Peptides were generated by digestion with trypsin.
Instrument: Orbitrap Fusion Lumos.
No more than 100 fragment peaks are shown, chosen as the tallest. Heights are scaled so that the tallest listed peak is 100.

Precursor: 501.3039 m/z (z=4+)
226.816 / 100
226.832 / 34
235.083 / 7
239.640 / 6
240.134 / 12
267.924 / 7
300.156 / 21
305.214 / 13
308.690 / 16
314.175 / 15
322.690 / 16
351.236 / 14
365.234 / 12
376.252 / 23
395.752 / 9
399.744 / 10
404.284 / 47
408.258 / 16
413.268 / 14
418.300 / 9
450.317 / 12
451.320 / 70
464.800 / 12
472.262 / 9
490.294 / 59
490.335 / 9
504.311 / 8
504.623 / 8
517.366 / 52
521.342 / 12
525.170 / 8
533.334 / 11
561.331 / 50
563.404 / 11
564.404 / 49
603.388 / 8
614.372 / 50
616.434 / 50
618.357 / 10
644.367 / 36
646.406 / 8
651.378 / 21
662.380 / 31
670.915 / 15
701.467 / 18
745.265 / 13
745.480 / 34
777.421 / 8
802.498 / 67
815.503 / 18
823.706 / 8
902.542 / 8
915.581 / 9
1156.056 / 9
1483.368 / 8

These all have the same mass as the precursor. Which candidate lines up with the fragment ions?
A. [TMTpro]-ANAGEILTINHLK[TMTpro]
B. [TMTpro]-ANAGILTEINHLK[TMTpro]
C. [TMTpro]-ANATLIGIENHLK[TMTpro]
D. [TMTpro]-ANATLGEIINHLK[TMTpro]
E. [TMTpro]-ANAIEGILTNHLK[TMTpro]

D, sequence [TMTpro]-ANATLGEIINHLK[TMTpro]. The matched b and y ions number 11 for A, 11 for B, 12 for C, 14 for D and 9 for E.

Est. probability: 99%
Annotated peaks: [(451.320, "y1+"), (564.404, "y2+"), (701.467, "y3+"), (351.236, "y3++"), (815.503, "y4+"), (408.258, "y4++"), (464.800, "y5++"), (521.342, "y6++"), (614.372, "y8++"), (670.915, "y9++"), (376.252, "b1+"), (490.294, "b2+"), (561.331, "b3+"), (662.380, "b4+"), (399.744, "y4-NH3++"), (644.367, "b4-H2O+"), (533.334, "a3+"), (300.156, "LGE internal"), (305.214, "cleaved tag")]